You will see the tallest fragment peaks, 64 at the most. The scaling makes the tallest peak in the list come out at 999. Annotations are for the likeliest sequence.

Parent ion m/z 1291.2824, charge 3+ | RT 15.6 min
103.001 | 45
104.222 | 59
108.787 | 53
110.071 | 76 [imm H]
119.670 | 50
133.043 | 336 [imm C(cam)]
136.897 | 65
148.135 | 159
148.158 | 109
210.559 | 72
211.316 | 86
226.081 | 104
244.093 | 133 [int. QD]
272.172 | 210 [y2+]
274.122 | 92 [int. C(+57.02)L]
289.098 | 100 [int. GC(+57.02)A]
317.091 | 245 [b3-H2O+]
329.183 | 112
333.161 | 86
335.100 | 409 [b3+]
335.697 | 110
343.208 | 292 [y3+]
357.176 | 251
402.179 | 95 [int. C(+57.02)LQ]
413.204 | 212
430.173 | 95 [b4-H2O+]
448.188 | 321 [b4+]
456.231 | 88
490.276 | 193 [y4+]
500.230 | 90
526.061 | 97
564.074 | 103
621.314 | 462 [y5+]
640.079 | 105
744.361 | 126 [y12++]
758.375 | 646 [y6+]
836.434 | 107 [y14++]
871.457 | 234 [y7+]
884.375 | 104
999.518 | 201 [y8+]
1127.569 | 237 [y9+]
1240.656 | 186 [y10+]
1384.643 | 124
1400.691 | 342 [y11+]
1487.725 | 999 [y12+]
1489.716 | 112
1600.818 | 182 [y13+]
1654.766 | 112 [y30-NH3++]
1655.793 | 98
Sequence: SSC(+57.02)LVGC(+57.02)AITQDHSDSLVQAAAISC(+57.02)LQQLHMFAPR 0.90
PTMs: carbamidomethylation on C3, carbamidomethylation on C7 and carbamidomethylation on C25
Chemical formula: C162H263N49O53S4
Intensity explained: 72%
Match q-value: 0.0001
Observed mass: 3870.825 Da
Order not fixed by the main ion series: S1-C3, V5-A21, P34-R35

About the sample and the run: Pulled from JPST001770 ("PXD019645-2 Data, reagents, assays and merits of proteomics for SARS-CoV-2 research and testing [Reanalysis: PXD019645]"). Digestion was done with trypsin. MS/MS acquired on Orbitrap Fusion Lumos.